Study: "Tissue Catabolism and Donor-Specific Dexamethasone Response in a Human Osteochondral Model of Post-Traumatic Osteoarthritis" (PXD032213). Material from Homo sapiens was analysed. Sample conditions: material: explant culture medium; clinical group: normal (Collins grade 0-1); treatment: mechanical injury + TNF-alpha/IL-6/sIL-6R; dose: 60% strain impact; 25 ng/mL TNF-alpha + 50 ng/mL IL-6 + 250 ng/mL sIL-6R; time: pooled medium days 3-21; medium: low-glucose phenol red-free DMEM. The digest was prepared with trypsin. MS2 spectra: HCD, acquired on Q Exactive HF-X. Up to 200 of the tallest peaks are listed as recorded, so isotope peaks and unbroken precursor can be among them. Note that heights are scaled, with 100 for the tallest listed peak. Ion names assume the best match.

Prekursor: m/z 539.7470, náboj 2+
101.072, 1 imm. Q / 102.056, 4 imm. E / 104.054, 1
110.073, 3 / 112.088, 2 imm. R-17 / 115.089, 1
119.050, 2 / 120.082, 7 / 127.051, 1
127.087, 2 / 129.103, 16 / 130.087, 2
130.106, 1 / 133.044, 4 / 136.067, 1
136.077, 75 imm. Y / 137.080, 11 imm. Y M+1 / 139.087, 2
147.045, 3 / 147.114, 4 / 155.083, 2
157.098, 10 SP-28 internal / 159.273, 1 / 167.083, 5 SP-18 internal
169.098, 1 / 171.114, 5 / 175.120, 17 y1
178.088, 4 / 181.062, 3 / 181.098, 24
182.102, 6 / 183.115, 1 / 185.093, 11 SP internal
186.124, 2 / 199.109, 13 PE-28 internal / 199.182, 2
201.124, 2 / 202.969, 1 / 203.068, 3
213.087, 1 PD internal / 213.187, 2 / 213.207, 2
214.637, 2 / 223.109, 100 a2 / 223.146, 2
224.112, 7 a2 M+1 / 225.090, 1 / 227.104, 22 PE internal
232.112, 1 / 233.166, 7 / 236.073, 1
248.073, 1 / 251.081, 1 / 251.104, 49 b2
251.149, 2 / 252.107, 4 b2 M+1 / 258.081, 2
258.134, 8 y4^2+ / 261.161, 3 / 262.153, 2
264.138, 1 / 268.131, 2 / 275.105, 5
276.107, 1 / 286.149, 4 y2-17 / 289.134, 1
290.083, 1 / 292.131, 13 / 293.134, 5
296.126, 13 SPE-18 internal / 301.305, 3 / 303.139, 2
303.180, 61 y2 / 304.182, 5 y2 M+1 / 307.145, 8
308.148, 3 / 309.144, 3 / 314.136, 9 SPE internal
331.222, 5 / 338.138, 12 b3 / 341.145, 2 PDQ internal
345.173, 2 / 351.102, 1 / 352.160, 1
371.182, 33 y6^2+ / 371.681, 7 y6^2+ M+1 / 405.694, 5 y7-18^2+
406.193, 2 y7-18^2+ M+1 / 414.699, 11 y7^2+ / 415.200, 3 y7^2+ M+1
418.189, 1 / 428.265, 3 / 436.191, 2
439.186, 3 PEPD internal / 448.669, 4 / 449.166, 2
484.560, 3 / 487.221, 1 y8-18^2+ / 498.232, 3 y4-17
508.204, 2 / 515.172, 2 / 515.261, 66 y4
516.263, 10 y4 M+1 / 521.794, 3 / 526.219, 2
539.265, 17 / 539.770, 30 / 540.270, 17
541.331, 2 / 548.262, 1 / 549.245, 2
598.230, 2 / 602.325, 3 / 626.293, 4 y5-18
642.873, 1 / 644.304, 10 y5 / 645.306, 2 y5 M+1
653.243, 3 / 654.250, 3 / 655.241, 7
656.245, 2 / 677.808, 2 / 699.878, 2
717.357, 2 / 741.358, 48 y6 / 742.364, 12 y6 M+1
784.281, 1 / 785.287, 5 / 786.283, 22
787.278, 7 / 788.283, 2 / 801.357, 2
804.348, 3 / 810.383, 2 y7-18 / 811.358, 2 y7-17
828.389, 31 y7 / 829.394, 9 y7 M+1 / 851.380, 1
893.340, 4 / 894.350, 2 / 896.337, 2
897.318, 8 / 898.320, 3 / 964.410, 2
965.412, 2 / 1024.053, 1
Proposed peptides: {"SYSPEPDQR": 0.99}
Formula: C45H67N13O18 | Calculated mass: 1077.4727 Da | Precursor mass error: +6.2 ppm | Explained intensity: 65% | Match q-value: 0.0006 | Source protein: Tripeptidyl-peptidase 1 (TPP1, O14773) | Protein's organism: Homo sapiens | Precursor neutral mass: 1077.479 Da